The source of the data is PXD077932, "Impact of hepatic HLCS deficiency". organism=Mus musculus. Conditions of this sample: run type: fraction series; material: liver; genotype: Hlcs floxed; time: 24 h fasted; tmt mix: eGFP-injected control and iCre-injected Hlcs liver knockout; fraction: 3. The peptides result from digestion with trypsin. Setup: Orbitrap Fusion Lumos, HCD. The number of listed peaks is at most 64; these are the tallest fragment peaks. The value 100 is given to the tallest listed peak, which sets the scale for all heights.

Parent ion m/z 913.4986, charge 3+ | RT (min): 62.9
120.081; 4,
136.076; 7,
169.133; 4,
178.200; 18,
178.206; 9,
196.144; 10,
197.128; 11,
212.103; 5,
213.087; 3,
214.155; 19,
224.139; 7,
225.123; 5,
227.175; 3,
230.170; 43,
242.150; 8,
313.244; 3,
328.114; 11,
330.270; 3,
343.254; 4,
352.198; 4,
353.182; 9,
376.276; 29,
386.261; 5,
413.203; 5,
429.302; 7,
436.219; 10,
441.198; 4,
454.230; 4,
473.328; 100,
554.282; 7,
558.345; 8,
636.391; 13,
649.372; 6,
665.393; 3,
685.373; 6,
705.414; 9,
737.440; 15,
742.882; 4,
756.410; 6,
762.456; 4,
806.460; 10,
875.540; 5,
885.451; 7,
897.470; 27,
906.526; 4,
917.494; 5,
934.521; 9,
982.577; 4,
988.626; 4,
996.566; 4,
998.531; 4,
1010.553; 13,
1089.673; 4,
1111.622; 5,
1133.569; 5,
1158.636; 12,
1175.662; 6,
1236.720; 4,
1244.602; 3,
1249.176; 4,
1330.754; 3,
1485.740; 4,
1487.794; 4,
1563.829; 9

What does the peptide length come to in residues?
Residues: 19.

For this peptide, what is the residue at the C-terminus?
Lysine (K)

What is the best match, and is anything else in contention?
QIQTFEAK[+229.1629]PDDLLIC[+57.0215]TYPK[+229.1629]
Estimated confidence: 0.99

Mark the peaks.
y2 = 473.328 | whole tag = 230.170 | y1 = 376.276 | y5 = 897.470 | a2 = 214.155 | y4 = 737.440 | y6 = 1010.553 | y3 = 636.391 | b8-NH3 = 1158.636 | PDD internal = 328.114 | b3-NH3 = 353.182 | y11 = 1563.829 | FEAK[+229.1629] internal = 705.414 | EAK[+229.1629] internal = 558.345 | b2 = 242.150 | imm Y = 136.076 | AK[+229.1629] internal = 429.302 | b2-H2O = 224.139 | PDDLL internal = 554.282 | b10-H2O²⁺ = 685.373 | b8 = 1175.662 | b2-NH3 = 225.123 | PDDL internal = 441.198 | b3-H2O = 352.198 | b11-NH3 = 1485.740 | b4-NH3 = 454.230 | b11-H2O²⁺ = 742.882 | imm F = 120.081 | y17²⁺ = 1249.176 | y13²⁺ = 996.566 | y8 = 1236.720 | PD internal = 213.087 | LL internal = 227.175

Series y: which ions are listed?
y1, y2, y3, y4, y5, y6, y8, y11, y13 and y17.

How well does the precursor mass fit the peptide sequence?
Using the theoretical m/z of 913.4995, one obtains an error of -1.0 ppm.

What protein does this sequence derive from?
Sulfotransferase 1C2 (Sult1c2, Q9D939), residues 31 to 49.